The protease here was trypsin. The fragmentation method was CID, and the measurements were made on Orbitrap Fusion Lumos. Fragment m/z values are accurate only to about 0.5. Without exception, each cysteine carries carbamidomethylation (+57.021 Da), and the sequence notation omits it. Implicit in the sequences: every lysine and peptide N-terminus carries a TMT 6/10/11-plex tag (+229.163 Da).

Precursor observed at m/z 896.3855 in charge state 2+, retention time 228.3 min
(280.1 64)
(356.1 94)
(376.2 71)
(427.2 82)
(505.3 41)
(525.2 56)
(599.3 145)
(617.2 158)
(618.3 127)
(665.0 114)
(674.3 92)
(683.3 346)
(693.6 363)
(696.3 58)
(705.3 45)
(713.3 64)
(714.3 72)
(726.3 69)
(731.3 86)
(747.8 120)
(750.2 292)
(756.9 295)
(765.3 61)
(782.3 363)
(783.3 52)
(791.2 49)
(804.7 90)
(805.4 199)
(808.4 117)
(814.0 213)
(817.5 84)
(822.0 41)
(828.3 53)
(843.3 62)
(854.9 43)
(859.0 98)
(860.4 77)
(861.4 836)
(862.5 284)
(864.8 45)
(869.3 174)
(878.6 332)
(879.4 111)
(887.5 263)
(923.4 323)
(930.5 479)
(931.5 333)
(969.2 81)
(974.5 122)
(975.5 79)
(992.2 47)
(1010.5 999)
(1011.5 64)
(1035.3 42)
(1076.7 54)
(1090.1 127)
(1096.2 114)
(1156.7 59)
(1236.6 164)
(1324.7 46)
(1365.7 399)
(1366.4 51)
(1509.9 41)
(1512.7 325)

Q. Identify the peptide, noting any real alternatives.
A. WNDYDSPEEFNF
Reliability: confident

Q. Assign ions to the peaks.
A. b6 1010.5, b9 1365.7, y6 782.3, b10 1512.7, b5 923.4, p-H2O 2+ 887.5, y7 869.3, b8 1236.6, b4 808.4, y3 427.2, b6 isotope 1011.5, y2 280.1, y6-NH3 765.3, y6 isotope 783.3, b4-NH3 791.2

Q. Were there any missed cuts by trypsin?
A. None were missed.

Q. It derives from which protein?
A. medium-chain acyl-CoA ligase (Acsm1, A0A0G2K125), residues 120 to 131; number of other genes with the same peptide: 1.

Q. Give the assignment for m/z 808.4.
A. The ion b4 gives the peak at m/z 808.4; it corresponds to the first 4 residues (WNDY), charge 1+.